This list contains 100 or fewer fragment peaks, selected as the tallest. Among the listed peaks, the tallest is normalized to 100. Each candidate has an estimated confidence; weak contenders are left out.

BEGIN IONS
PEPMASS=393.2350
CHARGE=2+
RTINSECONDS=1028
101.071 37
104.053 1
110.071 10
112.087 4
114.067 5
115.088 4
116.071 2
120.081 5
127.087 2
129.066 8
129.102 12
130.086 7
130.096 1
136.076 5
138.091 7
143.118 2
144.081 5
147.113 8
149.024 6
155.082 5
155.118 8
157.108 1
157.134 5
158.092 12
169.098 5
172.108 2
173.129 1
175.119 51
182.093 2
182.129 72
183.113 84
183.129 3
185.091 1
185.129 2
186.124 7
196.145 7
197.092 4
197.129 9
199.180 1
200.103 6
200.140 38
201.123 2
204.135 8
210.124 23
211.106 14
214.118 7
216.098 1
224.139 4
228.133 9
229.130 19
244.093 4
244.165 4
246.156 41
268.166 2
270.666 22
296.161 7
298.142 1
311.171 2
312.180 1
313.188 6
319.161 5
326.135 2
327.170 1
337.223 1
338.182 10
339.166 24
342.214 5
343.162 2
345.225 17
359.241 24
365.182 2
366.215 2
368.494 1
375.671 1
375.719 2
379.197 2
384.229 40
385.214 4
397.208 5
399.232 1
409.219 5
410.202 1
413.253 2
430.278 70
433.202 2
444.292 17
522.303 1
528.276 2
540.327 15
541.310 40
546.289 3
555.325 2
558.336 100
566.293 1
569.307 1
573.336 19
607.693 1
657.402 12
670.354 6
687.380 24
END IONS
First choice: QVQAIAR
Estimated confidence: high
Also possible: none
PTMs: none
Chemical formula: C33H60N12O10
Theoretical neutral mass: 784.4555 Da
Precursor error: -0.1 ppm
Bond coverage: 6 of 6
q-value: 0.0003
Protein: Ribosomal silencing factor RsfS (rsfS, A0AAP3YCX3)
Taxon: Bacillus amyloliquefaciens
Observed mass: 784.455 Da
Residues whose order the peaks leave open: none
Annotation:
  175.12 y1
  246.16 y2
  359.24 y3
  430.28 y4
  558.34 y5
  657.40 y6
  228.13 b2
  157.11 y1-H2O
  158.09 y1-NH3
  229.13 y2-NH3
  342.21 y3-NH3
  413.25 y4-NH3
  541.31 y5-NH3
  210.12 b2-H2O
  211.11 b2-NH3
  338.18 b3-H2O
  339.17 b3-NH3
  409.22 b4-H2O
  410.20 b4-NH3
  522.30 b5-H2O
  101.07 a1
  200.14 a2
  384.23 p-H2O++
  157.13 int AI-CO
  172.11 int QA-CO
  185.13 int AI
  200.10 int QA
  313.19 int QAI
  112.09 Imm-R-NH3

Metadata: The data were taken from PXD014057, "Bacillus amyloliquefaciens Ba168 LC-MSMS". The origin of the sample is Bacillus amyloliquefaciens. Protein cleavage by trypsin. Spectrometer: Q Exactive.